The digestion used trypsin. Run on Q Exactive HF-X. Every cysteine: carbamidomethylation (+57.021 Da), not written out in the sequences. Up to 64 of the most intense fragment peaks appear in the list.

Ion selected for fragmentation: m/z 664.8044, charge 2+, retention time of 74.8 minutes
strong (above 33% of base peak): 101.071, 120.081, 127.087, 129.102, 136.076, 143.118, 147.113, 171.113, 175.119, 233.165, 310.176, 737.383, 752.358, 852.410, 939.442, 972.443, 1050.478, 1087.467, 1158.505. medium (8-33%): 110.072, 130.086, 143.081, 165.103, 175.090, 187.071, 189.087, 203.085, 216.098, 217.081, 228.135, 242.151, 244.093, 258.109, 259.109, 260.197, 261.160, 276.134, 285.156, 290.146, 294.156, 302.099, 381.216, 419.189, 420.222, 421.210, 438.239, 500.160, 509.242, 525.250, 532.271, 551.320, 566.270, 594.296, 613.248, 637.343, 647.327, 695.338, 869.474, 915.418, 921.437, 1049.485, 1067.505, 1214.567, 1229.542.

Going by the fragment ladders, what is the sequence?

At charge 2+, a precursor m/z of 664.8044 gives a neutral mass of 1327.594 Da.

y series from the C-terminal end, starting value H2O + H+ (19.018):
y1 175.119: +156.101 = R
y2 290.146: +115.027 = D
y3 419.189: +129.043 = E
y4 532.271: +113.082 = L/I
y5 695.338: +163.067 = Y
y6 752.358: +57.020 = G
y7 915.418: +163.060 = Y
y8 972.443: +57.025 = G
y9 1087.467: +115.024 = D
y10 1158.505: +71.038 = A
y11 1229.542: +71.037 = A
From the last y ion up to MH+: 99.06 = V

Here is the b series, read from the N-terminus and starting from a proton (1.007):
b2 171.113: +170.106 = a gap that could be A + V, or G + L/I
b3 242.151: +71.038 = A

So the match is VAADGYGYLEDR, and its mass works out to 1327.604 Da. Note that the steps do not separate L from I.

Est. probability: 90%
Labelled peaks: 175.119 y1 +R; 290.146 y2 +D; 419.189 y3 +E; 532.271 y4 +L; 695.338 y5 +Y; 752.358 y6 +G; 915.418 y7 +Y; 972.443 y8 +G; 1087.467 y9 +D; 1158.505 y10 +A; 1229.542 y11 +A; 171.113 b2 +VA; 242.151 b3 +A; 143.118 a2; 244.093 int ADG; 258.109 int AAD; 136.076 imm. Y